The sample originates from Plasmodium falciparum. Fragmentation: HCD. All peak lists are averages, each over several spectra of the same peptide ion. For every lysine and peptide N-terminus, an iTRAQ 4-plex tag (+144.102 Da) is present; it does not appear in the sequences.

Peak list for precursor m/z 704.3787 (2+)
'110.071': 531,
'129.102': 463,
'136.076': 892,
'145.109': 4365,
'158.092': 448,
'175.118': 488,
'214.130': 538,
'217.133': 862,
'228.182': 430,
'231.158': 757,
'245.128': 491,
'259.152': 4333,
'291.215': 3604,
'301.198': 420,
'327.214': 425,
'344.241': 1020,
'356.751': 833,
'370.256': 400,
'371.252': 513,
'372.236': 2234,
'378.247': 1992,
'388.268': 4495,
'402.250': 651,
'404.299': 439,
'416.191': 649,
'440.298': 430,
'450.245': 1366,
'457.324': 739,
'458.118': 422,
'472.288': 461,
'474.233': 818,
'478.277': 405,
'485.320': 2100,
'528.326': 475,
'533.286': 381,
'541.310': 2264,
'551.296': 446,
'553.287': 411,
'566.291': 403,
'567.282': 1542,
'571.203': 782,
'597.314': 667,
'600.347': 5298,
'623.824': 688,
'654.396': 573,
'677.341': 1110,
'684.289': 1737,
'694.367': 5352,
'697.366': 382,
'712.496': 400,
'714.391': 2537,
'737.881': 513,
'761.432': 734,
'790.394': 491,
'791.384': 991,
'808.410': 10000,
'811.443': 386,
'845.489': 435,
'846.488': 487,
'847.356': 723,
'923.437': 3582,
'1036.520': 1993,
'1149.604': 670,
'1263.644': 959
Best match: NIIDNPFFQR, probability 99%
Modified residues: only the fixed ones
Molecular formula: C62[13C]3H98N17[15N]O17
Matched intensity: 60%
Residues whose order the peaks leave open: F8-Q9
Fragment ions:
m/z 175.118: y1
m/z 450.245: y3
m/z 597.314: y4
m/z 694.367: y5
m/z 808.410: y6
m/z 923.437: y7
m/z 1036.520: y8
m/z 1149.604: y9
m/z 259.152: b1
m/z 372.236: b2
m/z 485.320: b3
m/z 600.347: b4
m/z 714.391: b5
m/z 811.443: b6
m/z 158.092: y1-17
m/z 677.341: y5-17
m/z 791.384: y6-17
m/z 697.366: b5-17
m/z 231.158: a1
m/z 344.241: a2
m/z 457.324: a3
m/z 217.133: internal-PF-28
m/z 245.128: internal-PF
m/z 145.109: tag ion